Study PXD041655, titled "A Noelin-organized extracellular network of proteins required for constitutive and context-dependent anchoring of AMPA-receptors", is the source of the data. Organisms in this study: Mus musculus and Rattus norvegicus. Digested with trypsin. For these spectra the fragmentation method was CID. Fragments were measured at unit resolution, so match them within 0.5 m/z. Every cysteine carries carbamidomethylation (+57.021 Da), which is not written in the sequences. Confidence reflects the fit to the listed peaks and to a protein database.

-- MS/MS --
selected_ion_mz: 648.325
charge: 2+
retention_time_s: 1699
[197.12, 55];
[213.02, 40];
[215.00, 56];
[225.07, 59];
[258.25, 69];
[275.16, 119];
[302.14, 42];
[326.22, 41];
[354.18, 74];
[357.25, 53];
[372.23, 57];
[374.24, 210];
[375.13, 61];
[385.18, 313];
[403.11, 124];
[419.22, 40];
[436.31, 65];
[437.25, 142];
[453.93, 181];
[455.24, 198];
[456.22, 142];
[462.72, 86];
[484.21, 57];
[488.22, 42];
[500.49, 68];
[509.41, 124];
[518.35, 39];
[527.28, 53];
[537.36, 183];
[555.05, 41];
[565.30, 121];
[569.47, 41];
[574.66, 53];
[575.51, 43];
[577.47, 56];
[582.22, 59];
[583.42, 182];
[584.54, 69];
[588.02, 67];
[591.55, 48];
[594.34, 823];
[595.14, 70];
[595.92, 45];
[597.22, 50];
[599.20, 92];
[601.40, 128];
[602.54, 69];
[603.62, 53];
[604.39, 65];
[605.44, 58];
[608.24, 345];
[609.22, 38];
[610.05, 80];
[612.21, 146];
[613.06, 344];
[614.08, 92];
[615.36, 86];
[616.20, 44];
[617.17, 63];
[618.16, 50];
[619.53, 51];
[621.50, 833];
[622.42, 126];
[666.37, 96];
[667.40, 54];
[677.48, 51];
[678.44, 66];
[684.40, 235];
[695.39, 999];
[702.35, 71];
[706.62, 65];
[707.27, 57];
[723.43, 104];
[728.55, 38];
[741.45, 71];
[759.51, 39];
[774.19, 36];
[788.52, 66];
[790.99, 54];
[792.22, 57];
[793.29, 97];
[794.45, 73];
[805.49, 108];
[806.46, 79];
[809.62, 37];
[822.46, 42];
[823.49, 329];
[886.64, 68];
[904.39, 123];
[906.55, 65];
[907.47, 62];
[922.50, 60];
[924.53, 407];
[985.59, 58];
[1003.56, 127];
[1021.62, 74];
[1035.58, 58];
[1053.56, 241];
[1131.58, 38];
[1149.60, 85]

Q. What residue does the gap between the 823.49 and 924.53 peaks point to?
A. Gap: 101.04 | Match: threonine (T) | Residue mass: 101.05

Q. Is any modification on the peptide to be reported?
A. Negative.

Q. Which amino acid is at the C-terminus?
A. Lysine, K.

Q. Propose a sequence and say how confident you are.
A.
1. ELETQTGYVQK (99%)

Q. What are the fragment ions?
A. b2-18 225.07; y2-17 258.25; y2 275.16; b3-18 354.18; y3-17 357.25; b3 372.23; y3 374.24; y3 13C 375.13; y8-18^2+ 453.93; b4-18 455.24; y8^2+ 462.72; y4 537.36; y5 594.34; b5 601.40; y6-18 677.48; y6-17 678.44; b6-18 684.40; y6 695.39; b6 702.35; b7-18 741.45; b7 759.51; y7-18 805.49; y7 823.49; b8-18 904.39; y8-18 906.55; b8 922.50; y8 924.53; b9-18 1003.56; b9 1021.62; y9-18 1035.58; y9 1053.56; b10-18 1131.58; b10 1149.60

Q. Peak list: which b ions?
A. b3, b5, b6, b7, b8, b9 and b10.

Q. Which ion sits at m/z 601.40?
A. m/z 601.40 = b5; the first 5 residues (ELETQ), charge 1+.